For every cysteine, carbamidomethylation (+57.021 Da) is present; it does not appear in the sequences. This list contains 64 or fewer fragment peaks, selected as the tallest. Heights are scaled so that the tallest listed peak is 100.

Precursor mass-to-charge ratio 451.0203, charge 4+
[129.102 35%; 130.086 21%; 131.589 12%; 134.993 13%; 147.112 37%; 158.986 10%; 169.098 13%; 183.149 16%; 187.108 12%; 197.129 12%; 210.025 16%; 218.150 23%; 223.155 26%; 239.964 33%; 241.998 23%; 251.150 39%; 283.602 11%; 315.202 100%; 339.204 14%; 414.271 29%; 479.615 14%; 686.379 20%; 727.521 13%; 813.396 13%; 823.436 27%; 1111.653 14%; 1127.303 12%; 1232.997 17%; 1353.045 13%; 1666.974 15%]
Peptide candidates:
1) HLAQVHHPLQLLVPAK (90%)
Bond coverage: 7 of 15 | Protein: Uncharacterized protein (LtaPh_1706900, A0A640KEJ8) | Taxon: Leishmania tarentolae | Neutral mass: 1800.052 Da | Order not shown by the fragments: H1-L2, A3-H6, P8-L12
Assigned peaks: 129.102 y1-H2O, 130.086 y1-NH3, 147.112 y1, 169.098 int PA, 197.129 int VP, 218.150 y2, 223.155 a2, 251.150 b2, 315.202 y3, 339.204 int PLQ, 414.271 y4, 686.379 b6, 823.436 b7

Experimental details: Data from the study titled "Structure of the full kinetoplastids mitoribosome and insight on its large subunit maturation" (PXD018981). The study's record names Leishmania tarentolae and Trypanosoma cruzi cruzi. Cleaved with trypsin. For these measurements the instrument was Q Exactive.